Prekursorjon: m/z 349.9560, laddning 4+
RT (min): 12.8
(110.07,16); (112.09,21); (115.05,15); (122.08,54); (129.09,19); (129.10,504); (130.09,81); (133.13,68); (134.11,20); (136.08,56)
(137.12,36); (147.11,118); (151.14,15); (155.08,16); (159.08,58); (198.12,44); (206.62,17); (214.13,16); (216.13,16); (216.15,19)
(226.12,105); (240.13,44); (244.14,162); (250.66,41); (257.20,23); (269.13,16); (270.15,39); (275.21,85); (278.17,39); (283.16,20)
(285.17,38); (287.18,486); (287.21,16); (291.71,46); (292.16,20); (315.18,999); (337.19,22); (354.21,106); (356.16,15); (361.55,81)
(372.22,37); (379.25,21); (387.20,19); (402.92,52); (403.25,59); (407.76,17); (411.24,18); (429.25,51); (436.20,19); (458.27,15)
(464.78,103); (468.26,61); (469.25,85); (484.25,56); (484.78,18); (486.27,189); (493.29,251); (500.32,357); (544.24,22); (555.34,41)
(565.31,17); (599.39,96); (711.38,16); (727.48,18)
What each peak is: 112.09 [R-NH3 immonium], 115.05 [int. GG], 129.10 [y1-H2O], 130.09 [y1-NH3], 147.11 [y1], 155.08 [int. PG], 159.08 [int. SA], 198.12 [int. PQ-CO], 206.62 [b4 2+], 216.15 [a2], 226.12 [int. PQ], 244.14 [b2], 250.66 [y4 2+], 257.20 [y2-H2O], 269.13 [int. PGGG], 275.21 [y2], 287.18 [a3], 315.18 [b3], 354.21 [int. PQK], 356.16 [int. PGGGS], 361.55 [y11 3+], 372.22 [int. GSKV], 407.76 [y7 2+], 464.78 [y9 2+], 469.25 [b5], 484.25 [int. PGGGSK], 484.78 [y10-NH3 2+], 493.29 [y10 2+], 500.32 [y4], 599.39 [y5], 727.48 [y6]
Possible identities:
* RSAPGGGSKVPQKK (confident)
Modifications: none
Molecular formula: C59H105N21O18
Protein: Nucleophosmin (NPM1, P06748)
Species: Homo sapiens
Stretches of unproven order: R1-S2, P11-Q12

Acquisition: The sample was taken from Homo sapiens. Sample details: strain: HCT116; material: cells; medium: SILAC RPMI 1640 with dialysed fetal bovine serum; method: triple SILAC, Q Exactive DDA Top12 proteome. The peptides come from proteins digested with trypsin. Method used for fragmentation: HCD.